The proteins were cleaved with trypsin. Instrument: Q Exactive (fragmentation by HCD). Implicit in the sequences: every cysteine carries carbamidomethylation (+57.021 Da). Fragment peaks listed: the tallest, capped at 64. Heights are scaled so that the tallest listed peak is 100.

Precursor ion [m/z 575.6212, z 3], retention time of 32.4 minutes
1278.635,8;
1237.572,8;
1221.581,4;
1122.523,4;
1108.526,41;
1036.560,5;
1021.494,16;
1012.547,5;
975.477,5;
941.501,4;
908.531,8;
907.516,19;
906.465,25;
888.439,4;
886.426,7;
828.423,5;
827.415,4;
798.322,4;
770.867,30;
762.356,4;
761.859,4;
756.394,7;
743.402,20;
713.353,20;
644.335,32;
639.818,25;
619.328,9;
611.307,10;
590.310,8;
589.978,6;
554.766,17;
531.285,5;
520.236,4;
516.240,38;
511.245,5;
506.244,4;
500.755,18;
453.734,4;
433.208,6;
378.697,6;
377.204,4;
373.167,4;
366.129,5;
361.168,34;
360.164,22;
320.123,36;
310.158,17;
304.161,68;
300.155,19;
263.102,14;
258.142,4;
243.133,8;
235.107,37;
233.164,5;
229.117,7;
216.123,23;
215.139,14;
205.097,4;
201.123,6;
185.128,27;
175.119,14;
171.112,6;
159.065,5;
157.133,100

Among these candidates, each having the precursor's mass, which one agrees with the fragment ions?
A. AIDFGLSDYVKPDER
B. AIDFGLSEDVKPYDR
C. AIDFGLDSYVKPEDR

Answer: A

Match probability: 0.99
Ions assigned: a2 (157.133) | y2 (304.161) | y9 (1108.526) | y4 (516.240) | internal DF-CO (235.107) | internal DFG (320.123) | y5 (644.335) | y13 2+ (770.867) | b2 (185.128) | y11 2+ (639.818) | y7 (906.465) | y6 (743.402) | y12 2+ (713.353) | b3 (300.155) | y9 2+ (554.766) | y8 (1021.494) | internal DF (263.102) | y1 (175.119) | y10 2+ (611.307) | y11 (1278.635) | internal ID (229.117) | internal LS (201.123) | internal IDFG (433.208) | internal GL (171.112) | internal SDY (366.129) | y8 2+ (511.245) | internal FG (205.097) | y7 2+ (453.734) | y13-NH3 2+ (762.356) | y13-H2O 2+ (761.859) | y14 2+ (827.415) | internal GLS (258.142)